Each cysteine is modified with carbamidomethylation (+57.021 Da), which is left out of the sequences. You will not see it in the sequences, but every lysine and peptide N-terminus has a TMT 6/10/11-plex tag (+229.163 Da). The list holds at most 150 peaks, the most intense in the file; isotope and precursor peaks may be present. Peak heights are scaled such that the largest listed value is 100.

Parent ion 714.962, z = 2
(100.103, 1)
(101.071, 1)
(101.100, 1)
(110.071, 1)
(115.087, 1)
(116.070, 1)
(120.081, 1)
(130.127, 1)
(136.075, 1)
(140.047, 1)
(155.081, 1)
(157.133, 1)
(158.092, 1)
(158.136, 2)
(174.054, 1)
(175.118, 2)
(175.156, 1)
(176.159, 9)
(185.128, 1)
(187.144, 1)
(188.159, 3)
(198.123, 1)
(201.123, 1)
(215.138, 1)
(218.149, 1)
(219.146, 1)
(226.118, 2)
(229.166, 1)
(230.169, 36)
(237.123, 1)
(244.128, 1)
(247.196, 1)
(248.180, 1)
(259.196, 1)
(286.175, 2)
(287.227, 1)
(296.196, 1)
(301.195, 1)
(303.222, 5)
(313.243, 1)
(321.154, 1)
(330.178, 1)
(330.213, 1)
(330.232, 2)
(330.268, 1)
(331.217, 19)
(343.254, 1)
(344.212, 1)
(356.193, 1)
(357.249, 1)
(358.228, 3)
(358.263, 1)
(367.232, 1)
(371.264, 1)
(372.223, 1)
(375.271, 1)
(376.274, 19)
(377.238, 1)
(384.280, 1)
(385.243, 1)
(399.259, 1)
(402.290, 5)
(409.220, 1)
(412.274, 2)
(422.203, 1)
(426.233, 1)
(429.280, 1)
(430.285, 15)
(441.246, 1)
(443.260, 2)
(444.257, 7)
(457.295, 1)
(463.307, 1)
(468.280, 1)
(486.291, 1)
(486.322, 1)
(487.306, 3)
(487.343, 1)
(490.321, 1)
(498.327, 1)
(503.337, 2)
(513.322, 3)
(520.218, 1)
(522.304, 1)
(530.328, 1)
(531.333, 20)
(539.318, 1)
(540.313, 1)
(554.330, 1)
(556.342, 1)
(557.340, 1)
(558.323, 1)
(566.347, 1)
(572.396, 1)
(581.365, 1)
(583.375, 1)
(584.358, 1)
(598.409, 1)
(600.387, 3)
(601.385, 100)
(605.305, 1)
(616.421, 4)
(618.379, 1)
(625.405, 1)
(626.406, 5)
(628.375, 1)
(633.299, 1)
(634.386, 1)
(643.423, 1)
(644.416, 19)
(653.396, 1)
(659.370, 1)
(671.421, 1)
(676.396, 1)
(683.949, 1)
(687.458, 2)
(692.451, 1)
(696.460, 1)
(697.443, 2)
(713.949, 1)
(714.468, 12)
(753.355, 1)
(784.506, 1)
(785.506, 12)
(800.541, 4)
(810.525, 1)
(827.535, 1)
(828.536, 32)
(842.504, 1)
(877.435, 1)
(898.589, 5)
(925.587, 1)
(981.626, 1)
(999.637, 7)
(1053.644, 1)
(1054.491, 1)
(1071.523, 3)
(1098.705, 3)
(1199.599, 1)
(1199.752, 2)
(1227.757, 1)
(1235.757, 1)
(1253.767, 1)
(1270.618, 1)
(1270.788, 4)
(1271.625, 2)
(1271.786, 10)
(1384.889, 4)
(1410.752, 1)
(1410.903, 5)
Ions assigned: [(376.274, "y1 +K"), (601.385, "y3 +PQ"), (785.506, "y5 +AI"), (898.589, "y6 +I"), (999.637, "y7 +T"), (1098.705, "y8 +V"), (331.217, "b1 +T"), (430.285, "b2 +V"), (531.333, "b3 +T"), (644.416, "b4 +I"), (828.536, "b6 +AI"), (925.587, "b7 +P"), (1053.644, "b8 +Q"), (358.263, "y1-18"), (486.322, "y2-18"), (487.306, "y2-17"), (583.375, "y3-18"), (584.358, "y3-17"), (696.460, "y4-18"), (981.626, "y7-18"), (412.274, "b2-18"), (513.322, "b3-18"), (626.406, "b4-18"), (697.443, "b5-18"), (810.525, "b6-18"), (303.222, "a1"), (402.290, "a2"), (503.337, "a3"), (616.421, "a4"), (800.541, "a6"), (157.133, "internal-IA-28"), (185.128, "internal-IA"), (187.144, "internal-TI-28"), (198.123, "internal-PQ-28"), (201.123, "internal-VT"), (215.138, "internal-TI"), (226.118, "internal-PQ"), (286.175, "internal-TIA"), (385.243, "internal-VTIA"), (399.259, "internal-TIAI"), (101.071, "Imm-Q"), (230.169, "cleaved tag")]
Peptide matches:
  TVTIAIPQK [near certain, 99%]
Calculated mass: 1427.9117 Da; Share of listed intensity explained: 73%; Bonds covered: 7 of 8; Protein match: Aldehyde dehydrogenase domain-containing protein (NEMVEDRAFT_v1g179476, A7RLS5); Residues: 513-521; Organism: Nematostella vectensis

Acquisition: The sample comes from Nematostella vectensis. Enzyme: trypsin. Spectra from Q Exactive.